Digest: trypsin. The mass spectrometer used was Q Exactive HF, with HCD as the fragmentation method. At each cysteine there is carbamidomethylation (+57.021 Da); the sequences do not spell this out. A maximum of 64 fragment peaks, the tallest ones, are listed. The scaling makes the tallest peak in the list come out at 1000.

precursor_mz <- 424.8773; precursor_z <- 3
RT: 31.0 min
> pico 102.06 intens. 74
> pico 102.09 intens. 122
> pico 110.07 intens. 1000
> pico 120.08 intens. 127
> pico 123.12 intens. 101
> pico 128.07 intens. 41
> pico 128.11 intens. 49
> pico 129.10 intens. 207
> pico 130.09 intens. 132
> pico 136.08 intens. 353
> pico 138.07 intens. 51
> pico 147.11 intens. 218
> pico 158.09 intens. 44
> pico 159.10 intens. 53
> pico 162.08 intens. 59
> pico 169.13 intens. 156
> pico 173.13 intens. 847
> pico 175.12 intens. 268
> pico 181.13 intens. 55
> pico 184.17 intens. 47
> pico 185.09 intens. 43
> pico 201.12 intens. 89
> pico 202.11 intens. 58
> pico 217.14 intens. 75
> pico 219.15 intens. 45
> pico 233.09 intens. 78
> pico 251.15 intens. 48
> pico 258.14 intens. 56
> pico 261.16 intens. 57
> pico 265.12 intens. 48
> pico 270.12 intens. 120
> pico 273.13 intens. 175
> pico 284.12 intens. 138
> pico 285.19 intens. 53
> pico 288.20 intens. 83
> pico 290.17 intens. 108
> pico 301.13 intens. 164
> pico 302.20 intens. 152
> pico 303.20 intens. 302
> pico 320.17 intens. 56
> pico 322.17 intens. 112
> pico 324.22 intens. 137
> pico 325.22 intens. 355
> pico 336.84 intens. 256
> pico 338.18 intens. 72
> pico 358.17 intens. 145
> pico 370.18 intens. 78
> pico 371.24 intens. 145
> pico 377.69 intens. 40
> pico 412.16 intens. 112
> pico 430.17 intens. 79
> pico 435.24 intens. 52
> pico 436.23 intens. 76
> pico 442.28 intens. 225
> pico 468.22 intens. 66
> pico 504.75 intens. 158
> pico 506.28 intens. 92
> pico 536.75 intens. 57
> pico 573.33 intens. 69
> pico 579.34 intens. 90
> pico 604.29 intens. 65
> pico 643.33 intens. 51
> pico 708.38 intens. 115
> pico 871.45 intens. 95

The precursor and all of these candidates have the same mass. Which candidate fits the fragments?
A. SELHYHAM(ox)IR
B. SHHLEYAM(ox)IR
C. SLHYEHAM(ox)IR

Candidate C: SLHYEHAM(ox)IR.

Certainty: 99%
Marked peaks: 102.06 E immonium, 110.07 H immonium, 136.08 Y immonium, 158.09 y1-NH3, 173.13 a2, 175.12 y1, 201.12 b2, 288.20 y2, 290.17 y5-CH4SO++, 320.17 b3-H2O, 322.17 y5++, 338.18 b3, 358.17 y8+++, 371.24 y3-CH4SO, 377.69 y6-H2O++, 412.16 HYE-H2O internal, 430.17 HYE internal, 435.24 y3, 436.23 y7-CH4SO++, 442.28 y4-CH4SO, 468.22 y7++, 504.75 y8-CH4SO++, 506.28 y4, 536.75 y8++, 579.34 y5-CH4SO, 643.33 y5, 708.38 y6-CH4SO, 871.45 y7-CH4SO